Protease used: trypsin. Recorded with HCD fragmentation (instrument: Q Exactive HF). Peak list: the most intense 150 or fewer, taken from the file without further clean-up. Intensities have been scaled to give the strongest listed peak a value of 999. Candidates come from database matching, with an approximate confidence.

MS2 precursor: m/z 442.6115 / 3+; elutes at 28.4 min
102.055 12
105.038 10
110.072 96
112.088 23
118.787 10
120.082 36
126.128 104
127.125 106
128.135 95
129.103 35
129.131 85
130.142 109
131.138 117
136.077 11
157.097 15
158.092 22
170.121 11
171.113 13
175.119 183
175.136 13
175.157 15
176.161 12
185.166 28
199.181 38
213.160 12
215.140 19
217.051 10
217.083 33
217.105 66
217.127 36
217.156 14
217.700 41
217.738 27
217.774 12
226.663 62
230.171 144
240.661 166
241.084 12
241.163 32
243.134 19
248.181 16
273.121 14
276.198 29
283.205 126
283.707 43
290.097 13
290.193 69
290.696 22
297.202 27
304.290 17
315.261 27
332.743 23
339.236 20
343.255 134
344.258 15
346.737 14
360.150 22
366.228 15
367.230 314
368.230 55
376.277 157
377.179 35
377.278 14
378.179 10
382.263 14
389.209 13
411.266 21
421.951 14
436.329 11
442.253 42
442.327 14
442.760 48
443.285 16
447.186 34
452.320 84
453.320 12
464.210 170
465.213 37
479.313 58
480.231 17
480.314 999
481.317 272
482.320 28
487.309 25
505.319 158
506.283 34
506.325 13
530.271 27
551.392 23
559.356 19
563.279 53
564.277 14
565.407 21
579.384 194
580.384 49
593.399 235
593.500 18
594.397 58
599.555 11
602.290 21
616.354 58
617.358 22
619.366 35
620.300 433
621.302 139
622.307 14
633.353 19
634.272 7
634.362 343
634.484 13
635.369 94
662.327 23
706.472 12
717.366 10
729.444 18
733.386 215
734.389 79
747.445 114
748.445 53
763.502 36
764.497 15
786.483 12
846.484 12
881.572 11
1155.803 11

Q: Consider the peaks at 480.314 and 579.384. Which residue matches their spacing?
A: With a residue mass of 99.068, valine (V) matches the gap of 99.070.

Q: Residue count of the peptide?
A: The peptide is 7 residues long.

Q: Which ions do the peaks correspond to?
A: 376.277 (y1 +K[+229.1629]), 505.319 (y2 +E), 634.362 (y3 +E), 747.445 (y4 +I), 343.255 (b1 +[+229.1629]-L), 480.314 (b2 +H), 240.661 (b2^2), 579.384 (b3 +V), 290.193 (b3^2), 346.737 (b4^2 +I), 487.309 (y2-H2O), 616.354 (y3-H2O), 315.261 (a1), 452.320 (a2), 551.392 (a3), 185.166 (int. VI-CO), 213.160 (int. VI), 215.140 (int. IE-CO), 243.134 (int. IE), 102.055 (Imm-E), 110.072 (Imm-H), 230.171 (tag ion), 126.128 (reporter), 127.125 (reporter), 128.135 (reporter), 129.131 (reporter), 130.142 (reporter), 131.138 (reporter), 241.163 (b2^2 iso1), 290.696 (b3^2 iso1), 344.258 (b1 iso1), 377.278 (y1 iso1), 453.320 (a2 iso1), 481.317 (b2 iso1), 482.320 (b2 iso2), 506.325 (y2 iso1), 580.384 (b3 iso1), 617.358 (y3-H2O iso1), 635.369 (y3 iso1), 748.445 (y4 iso1)

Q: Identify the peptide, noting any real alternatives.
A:
  [+229.1629]-LHVIEEK[+229.1629] (confidence 0.98)
Apparently also in the isolation window: [+229.1629]-HLIIGVSSDR, 3+, precursor 442.60. Ions: 175.119 (y1), 377.179 (y3), 464.210 (y4), 563.279 (y5), 593.399 (b3), 620.300 (y6), 733.386 (y7), 763.502 (b5)